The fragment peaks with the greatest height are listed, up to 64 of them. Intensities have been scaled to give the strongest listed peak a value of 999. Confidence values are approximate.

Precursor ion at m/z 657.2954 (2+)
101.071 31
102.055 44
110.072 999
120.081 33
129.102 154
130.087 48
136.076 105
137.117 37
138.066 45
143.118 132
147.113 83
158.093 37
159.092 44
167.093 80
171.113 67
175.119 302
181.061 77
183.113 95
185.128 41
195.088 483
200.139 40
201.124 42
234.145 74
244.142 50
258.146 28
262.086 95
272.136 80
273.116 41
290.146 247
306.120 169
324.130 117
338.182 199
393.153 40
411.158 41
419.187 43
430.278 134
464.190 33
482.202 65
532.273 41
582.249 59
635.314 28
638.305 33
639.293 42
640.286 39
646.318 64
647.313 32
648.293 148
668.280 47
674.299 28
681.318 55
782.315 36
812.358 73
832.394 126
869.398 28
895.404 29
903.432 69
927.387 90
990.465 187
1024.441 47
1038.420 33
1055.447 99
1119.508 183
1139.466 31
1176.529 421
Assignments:
175.119 → y1 +R
290.146 → y2 +N[Deamidated]
419.187 → y3 +E
532.273 → y4 +L
646.318 → y5 +N
832.394 → y6 +W
903.432 → y7 +A
990.465 → y8 +S
1119.508 → y9 +E
1176.529 → y10 +G
195.088 → b2 +HG
324.130 → b3 +E
411.158 → b4 +S
482.202 → b5 +A
668.280 → b6 +W
782.315 → b7 +N
895.404 → b8 +L
1024.441 → b9 +E
1139.466 → b10 +N[Deamidated]
158.093 → y1-NH3
272.136 → y2-H2O
273.116 → y2-NH3
306.120 → b3-H2O
393.153 → b4-H2O
464.190 → b5-H2O
167.093 → a2
640.286 → a6
648.293 → precursor-H2O^2
102.055 → immonium E
110.072 → immonium H
159.092 → immonium W
Rank 1: HGESAWNLEN[Deamidated]R (confidence 0.99)
Theoretical neutral mass: 1312.5796 Da; Mass error: -2.6 ppm; Share of listed intensity explained: 66%; Backbone bonds with an ion: 10 of 10; Order not fixed by the main ion series: none

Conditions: The sample derives from Homo sapiens. Sample details: material: prostate tissue, formalin-fixed paraffin-embedded; method: Super-SILAC spike-in standard, SAX fractionation, Q Exactive; extract: whole cell protein extract, FASP digest. Enzyme used for proteolysis: trypsin. Ion dissociation was performed by HCD.